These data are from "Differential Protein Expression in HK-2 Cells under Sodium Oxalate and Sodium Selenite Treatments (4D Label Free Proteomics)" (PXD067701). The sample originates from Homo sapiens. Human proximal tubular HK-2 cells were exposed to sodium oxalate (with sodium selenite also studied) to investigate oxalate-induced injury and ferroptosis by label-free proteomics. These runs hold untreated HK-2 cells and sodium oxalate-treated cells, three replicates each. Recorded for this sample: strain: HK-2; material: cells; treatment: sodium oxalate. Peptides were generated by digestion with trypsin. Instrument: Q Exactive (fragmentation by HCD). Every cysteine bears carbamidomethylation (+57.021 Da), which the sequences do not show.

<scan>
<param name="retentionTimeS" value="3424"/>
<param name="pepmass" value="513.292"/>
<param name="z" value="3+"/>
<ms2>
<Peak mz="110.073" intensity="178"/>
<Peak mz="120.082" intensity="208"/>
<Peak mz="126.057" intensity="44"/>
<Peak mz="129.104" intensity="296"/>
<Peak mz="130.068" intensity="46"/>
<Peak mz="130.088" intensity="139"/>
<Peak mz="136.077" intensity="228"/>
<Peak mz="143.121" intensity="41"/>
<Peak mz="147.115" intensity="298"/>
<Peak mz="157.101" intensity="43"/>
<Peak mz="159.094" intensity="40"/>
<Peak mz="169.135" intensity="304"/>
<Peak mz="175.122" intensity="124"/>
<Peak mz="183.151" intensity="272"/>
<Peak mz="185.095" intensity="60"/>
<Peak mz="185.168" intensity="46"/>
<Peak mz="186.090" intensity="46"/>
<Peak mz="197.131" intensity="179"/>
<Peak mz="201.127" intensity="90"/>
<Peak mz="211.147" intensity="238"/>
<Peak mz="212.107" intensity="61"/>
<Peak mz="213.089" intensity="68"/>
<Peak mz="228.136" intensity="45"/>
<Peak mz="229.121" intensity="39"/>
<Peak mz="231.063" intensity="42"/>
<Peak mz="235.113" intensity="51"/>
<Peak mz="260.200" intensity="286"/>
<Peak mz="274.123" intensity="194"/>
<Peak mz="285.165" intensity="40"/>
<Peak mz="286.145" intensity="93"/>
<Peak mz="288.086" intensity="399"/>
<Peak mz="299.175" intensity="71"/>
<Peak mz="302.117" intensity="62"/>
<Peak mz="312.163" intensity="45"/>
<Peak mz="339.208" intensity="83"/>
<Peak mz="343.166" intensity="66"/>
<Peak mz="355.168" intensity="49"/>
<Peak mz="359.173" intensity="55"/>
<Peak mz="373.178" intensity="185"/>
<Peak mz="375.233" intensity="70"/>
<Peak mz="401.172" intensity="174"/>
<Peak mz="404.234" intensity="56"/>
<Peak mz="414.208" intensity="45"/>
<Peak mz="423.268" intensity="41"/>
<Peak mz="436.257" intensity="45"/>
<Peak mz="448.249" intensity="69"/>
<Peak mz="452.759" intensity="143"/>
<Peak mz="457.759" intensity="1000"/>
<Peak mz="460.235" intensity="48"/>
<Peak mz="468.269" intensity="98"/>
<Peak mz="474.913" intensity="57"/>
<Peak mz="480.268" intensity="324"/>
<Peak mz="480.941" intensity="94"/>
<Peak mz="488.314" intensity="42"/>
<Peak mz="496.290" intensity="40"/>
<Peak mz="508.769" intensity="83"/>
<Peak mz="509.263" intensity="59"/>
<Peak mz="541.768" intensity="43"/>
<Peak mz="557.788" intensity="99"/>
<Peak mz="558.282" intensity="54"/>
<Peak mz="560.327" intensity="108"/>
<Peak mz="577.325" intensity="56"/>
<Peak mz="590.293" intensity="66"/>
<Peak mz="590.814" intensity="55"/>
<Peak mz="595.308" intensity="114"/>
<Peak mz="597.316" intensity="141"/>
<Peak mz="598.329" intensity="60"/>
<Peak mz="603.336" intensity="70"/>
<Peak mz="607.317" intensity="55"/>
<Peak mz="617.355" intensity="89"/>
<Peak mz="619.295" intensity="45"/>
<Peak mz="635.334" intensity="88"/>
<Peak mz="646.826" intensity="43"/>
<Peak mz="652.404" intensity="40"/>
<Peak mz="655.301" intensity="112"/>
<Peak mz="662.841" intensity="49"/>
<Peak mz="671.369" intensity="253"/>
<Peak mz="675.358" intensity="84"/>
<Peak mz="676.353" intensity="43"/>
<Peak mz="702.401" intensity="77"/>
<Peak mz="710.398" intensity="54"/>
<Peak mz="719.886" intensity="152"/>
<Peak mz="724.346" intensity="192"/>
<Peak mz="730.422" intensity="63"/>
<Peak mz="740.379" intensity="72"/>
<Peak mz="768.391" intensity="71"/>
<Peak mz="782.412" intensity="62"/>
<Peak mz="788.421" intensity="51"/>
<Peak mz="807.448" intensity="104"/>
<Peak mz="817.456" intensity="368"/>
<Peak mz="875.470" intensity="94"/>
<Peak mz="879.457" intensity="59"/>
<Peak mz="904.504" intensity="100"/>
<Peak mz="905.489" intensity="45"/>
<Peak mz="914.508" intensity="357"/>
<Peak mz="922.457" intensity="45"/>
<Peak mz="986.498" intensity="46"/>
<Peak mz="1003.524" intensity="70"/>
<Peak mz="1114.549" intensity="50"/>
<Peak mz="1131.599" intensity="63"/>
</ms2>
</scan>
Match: VPPLQQSLDHYLK (prob. 99%)
Mods: none
Theoretical neutral mass: 1536.8300 Da
Explained intensity: 31%
From protein: Carnitine O-acetyltransferase (CRAT, P43155)
Protein's organism: Homo sapiens
Observed mass: 1536.854 Da
Assigned peaks: y1 147.115; y2 260.200; y3 423.268; y4 560.327; y5 675.358; y6 788.421; y7 875.470; y8 1003.524; y9 1131.599; y11^2 671.369; y12^2 719.886; y12^3 480.268; b2 197.131; y1-18 129.104; y1-17 130.088; y8-17 986.498; y9-17 1114.549; y9-17^2 557.788; y11-17^2 662.841; a2 169.135; PLQ internal 339.208; PPLQ internal 436.257; imm H 110.073; imm Y 136.077